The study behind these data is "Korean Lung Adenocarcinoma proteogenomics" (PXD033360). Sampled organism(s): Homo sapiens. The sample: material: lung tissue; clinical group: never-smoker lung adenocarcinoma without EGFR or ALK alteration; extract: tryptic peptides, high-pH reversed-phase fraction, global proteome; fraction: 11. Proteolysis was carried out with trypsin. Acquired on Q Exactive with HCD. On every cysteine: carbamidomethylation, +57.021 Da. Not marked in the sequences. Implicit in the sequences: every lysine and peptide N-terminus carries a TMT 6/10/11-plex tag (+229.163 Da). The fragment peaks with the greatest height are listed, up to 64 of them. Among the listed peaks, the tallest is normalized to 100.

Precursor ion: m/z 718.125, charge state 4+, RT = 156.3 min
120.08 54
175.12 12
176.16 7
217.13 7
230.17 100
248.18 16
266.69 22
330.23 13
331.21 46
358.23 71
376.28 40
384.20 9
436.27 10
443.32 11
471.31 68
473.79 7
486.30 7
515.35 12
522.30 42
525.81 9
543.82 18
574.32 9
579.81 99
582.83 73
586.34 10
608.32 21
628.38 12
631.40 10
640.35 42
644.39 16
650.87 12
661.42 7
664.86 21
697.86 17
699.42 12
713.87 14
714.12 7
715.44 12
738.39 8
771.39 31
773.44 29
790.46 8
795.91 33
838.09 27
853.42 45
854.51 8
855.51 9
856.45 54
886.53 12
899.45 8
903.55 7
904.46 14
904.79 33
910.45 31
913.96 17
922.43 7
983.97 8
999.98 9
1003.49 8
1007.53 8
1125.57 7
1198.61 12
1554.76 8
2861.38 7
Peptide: QLPFRGDDGIFDDNFIEERK
Chance of being right: 99%
Runners-up: -
PTMs: only the fixed ones
Explained intensity: 82%
Bonds covered: 17 of 19
Neutral mass: 2868.471 Da
Order taken from the database: P3-F4, G6-D7
Peaks accounted for:
m/z 230.17: tag ion
m/z 579.81: b(8)^2+
m/z 582.83: y(7)^2+
m/z 358.23: b(1)
m/z 471.31: b(2)
m/z 120.08: immonium F
m/z 856.45: y(12)^2+
m/z 331.21: y(3)^2+
m/z 853.42: b(13)^2+
m/z 640.35: y(8)^2+
m/z 522.30: b(7)^2+
m/z 376.28: y(1)
m/z 795.91: b(12)^2+
m/z 771.39: y(10)^2+
m/z 910.45: b(14)^2+
m/z 773.44: y(4)-NH3
m/z 838.09: y(19)^3+
m/z 266.69: y(2)^2+
m/z 664.86: b(10)^2+
m/z 608.32: b(9)^2+
m/z 913.96: y(13)^2+
m/z 697.86: y(9)^2+
m/z 644.39: y(3)-NH3
m/z 713.87: parent-NH3^4+
m/z 330.23: a(1)
m/z 715.44: b(4)
m/z 1198.61: b(9)-NH3
m/z 515.35: y(2)-NH3
m/z 443.32: a(2)
m/z 436.27: b(5)^2+
m/z 525.81: y(6)^2+
m/z 574.32: y(7)-NH3^2+
m/z 999.98: y(15)^2+
m/z 854.51: b(5)-NH3
m/z 738.39: b(11)^2+
m/z 983.97: b(15)^2+
m/z 790.46: y(4)
m/z 661.42: y(3)
m/z 714.12: parent-NH3^4+ isotope
m/z 903.55: y(5)